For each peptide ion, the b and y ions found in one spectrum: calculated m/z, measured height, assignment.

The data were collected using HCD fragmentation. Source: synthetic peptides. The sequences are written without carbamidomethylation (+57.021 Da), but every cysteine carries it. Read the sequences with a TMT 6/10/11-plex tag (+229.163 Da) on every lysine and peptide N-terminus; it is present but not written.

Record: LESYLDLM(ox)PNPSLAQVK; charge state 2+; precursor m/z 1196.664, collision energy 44
343.254 = 40 "b1",
376.276 = 52 "y1",
472.297 = 50 "b2",
475.344 = 19 "y2",
559.329 = 48 "b3",
603.403 = 18 "y3",
674.440 = 17 "y4",
722.392 = 33 "b4",
787.524 = 6 "y5",
835.476 = 19 "b5",
950.503 = 100 "b6",
971.609 = 14 "y7",
1063.587 = 15 "b7",
1182.704 = 6 "y9"

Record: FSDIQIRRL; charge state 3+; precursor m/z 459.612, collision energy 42
132.102 = 2 "y1",
222.656 = 1 "y3++",
279.198 = 2 "y4++",
288.203 = 8 "y2",
343.227 = 42 "y5++",
377.239 = 19 "b1",
399.769 = 19 "y6++",
444.304 = 2 "y3",
464.271 = 19 "b2",
500.799 = 2 "y8++",
579.298 = 100 "b3",
685.447 = 1 "y5",
692.382 = 5 "b4",
820.440 = 1 "b5"

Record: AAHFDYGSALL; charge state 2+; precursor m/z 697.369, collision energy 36
132.102 = 3 "y1",
245.186 = 8 "y2",
301.207 = 4 "b1",
372.244 = 14 "b2",
386.203 = 100 "b5++",
467.735 = 18 "b6++",
496.245 = 37 "b7++",
509.303 = 37 "b3",
539.761 = 21 "b8++",
575.280 = 5 "b9++",
656.372 = 7 "b4",
771.399 = 17 "b5",
934.462 = 3 "b6",
1078.516 = 2 "b8"

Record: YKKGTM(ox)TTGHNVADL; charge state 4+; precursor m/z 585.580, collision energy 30
132.102 = 15 "y1",
247.129 = 27 "y2",
318.166 = 6 "y3",
417.234 = 2 "y4",
471.623 = 2 "b6+++",
505.305 = 2 "b7+++",
538.988 = 6 "b8+++",
557.995 = 27 "b9+++",
603.681 = 100 "b10+++",
641.696 = 81 "b11+++",
674.719 = 23 "b12+++",
698.398 = 12 "b13+++",
736.740 = 19 "b14+++",
836.489 = 4 "b9++"

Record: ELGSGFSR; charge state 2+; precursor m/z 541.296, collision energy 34
175.119 = 67 "y1",
262.151 = 7 "y2",
359.213 = 67 "b1",
466.241 = 7 "y4",
472.297 = 29 "b2",
529.318 = 24 "b3",
553.273 = 9 "y5",
610.294 = 35 "y6",
616.350 = 27 "b4",
673.372 = 100 "b5",
723.378 = 63 "y7",
820.440 = 32 "b6"

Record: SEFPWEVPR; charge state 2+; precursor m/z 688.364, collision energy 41
175.119 = 37 "y1",
272.172 = 51 "y2",
317.202 = 22 "b1",
371.240 = 34 "y3",
446.245 = 77 "b2",
500.283 = 6 "y4",
593.313 = 100 "b3",
686.362 = 5 "y5",
690.366 = 13 "b4",
783.415 = 26 "y6",
876.445 = 27 "b5",
930.483 = 22 "y7",
1005.488 = 29 "b6",
1059.526 = 6 "y8",
1104.556 = 2 "b7"

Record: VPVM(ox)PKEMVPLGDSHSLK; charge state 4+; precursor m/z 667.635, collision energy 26
329.239 = 43 "b1",
357.229 = 43 "y4++",
376.276 = 43 "y1",
400.745 = 71 "y5++",
489.360 = 43 "y2",
576.392 = 100 "y3",
591.838 = 29 "y9++",
698.049 = 29 "b15+++",
713.451 = 14 "y4",
727.060 = 29 "b16+++",
743.432 = 57 "b9++",
780.434 = 57 "y17+++",
934.525 = 71 "b13++",
978.041 = 43 "b14++"

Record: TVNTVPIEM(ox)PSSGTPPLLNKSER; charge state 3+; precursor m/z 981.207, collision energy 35
175.119 = 7 "y1",
331.218 = 9 "b1",
374.729 = 1 "y4++",
391.194 = 2 "y3",
430.286 = 9 "b2",
488.293 = 1 "y6++",
544.329 = 12 "b3",
593.361 = 6 "y8++",
641.888 = 58 "y9++",
645.377 = 46 "b4",
692.411 = 4 "y10++",
720.922 = 3 "y11++",
744.445 = 100 "b5",
748.451 = 2 "y4",
764.438 = 4 "y12++",
841.498 = 3 "b6",
856.481 = 17 "y14++",
862.494 = 5 "y5",
929.998 = 2 "y15++",
954.582 = 18 "b7",
994.520 = 1 "y16++",
1083.625 = 20 "b8",
1088.662 = 2 "y7",
1099.588 = 4 "y18++",
1185.715 = 13 "y8",
1230.660 = 8 "b9",
1282.768 = 50 "y9",
1383.816 = 3 "y10",
1440.837 = 7 "y11",
1527.869 = 6 "y12",
1614.901 = 3 "y13",
1711.954 = 11 "y14"

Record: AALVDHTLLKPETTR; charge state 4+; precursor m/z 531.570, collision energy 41
175.119 = 33 "y1",
276.167 = 5 "y2",
301.207 = 21 "b1",
302.158 = 2 "y5++",
372.244 = 72 "b2",
377.214 = 20 "y3",
396.250 = 5 "y8+++",
418.745 = 46 "b6++",
469.269 = 30 "b7++",
475.619 = 6 "y10+++",
480.787 = 35 "y6++",
485.328 = 100 "b3",
506.257 = 3 "y4",
507.657 = 8 "b10+++",
525.811 = 4 "b8++",
537.329 = 55 "y7++",
582.353 = 1 "b9++",
584.397 = 26 "b4",
593.871 = 74 "y8++",
603.310 = 47 "y5",
644.395 = 76 "y9++",
650.387 = 6 "b14+++",
699.424 = 98 "b5",
712.925 = 10 "y10++",
770.438 = 6 "y11++",
819.972 = 1 "y12++",
836.483 = 1 "b6",
960.568 = 2 "y6",
1073.652 = 2 "y7"

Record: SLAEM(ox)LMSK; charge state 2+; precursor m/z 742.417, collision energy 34
317.202 = 98 "b1",
376.276 = 71 "y1",
430.286 = 96 "b2",
463.308 = 89 "y2",
501.323 = 78 "b3",
594.348 = 70 "y3",
630.366 = 100 "b4",
707.432 = 57 "y4",
777.401 = 23 "b5",
854.468 = 14 "y5",
890.485 = 14 "b6",
983.510 = 10 "y6",
1021.526 = 10 "b7",
1054.547 = 12 "y7",
1108.558 = 5 "b8",
1167.631 = 5 "y8"